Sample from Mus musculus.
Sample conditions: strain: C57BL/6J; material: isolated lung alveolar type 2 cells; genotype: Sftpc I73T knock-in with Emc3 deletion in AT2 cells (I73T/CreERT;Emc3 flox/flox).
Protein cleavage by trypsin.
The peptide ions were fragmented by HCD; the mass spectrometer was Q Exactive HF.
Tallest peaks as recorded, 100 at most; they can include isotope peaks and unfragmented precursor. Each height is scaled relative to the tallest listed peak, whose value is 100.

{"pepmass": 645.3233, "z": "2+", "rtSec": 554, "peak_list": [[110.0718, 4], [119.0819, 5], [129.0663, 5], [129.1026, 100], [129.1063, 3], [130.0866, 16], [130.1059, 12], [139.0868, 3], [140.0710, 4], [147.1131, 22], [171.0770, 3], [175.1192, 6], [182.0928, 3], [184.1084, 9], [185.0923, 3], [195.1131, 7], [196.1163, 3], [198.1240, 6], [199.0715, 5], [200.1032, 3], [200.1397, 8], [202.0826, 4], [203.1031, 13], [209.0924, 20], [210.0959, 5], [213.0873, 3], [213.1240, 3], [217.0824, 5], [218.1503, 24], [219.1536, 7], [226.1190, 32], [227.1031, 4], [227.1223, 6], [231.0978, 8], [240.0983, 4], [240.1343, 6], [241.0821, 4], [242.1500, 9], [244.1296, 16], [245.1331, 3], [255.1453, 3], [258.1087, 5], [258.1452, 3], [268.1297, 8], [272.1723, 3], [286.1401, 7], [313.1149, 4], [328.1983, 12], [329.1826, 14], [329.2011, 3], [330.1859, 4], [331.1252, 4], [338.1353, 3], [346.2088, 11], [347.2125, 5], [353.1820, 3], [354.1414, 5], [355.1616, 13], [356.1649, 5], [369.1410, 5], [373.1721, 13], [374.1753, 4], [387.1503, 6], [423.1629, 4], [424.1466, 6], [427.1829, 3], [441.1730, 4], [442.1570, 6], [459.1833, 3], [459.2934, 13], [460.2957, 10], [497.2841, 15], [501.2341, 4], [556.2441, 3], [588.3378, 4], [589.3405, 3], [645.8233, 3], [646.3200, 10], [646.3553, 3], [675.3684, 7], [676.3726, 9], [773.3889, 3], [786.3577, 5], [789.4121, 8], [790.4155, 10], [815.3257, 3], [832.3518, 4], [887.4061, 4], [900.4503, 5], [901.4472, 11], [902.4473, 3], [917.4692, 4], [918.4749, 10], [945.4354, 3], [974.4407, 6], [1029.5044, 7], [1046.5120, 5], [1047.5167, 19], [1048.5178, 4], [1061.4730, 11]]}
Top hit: DKEQNSELQAK
How sure: 99%
Other candidates: nothing close
Elemental formula: C52H88N16O22
Theoretical neutral mass: 1288.6259 Da
Precursor mass error: +4.8 ppm
Bond coverage: 9 of 10
Precursor neutral mass: 1288.632 Da
Annotation: 129.1026 = y1-18 | 130.0866 = y1-17 | 130.1059 = y1-18+i | 147.1131 = y1 | 200.1397 = y2-18 | 218.1503 = y2 | 219.1536 = y2+i | 226.1190 = b2-18 | 227.1031 = b2-17 | 227.1223 = b2-18+i | 244.1296 = b2 | 245.1331 = b2+i | 313.1149 = int. NSE-18 | 328.1983 = y3-18 | 329.1826 = y3-17 | 329.2011 = y3-18+i | 330.1859 = y3-17+i | 331.1252 = int. NSE | 346.2088 = y3 | 347.2125 = y3+i | 355.1616 = b3-18 | 356.1649 = b3-18+i | 373.1721 = b3 | 374.1753 = b3+i | 459.1833 = int. EQNS | 459.2934 = y4 | 501.2341 = b4 | 588.3378 = y5 | 675.3684 = y6 | 789.4121 = y7 | 900.4503 = y8-17 | 917.4692 = y8 | 1046.5120 = y9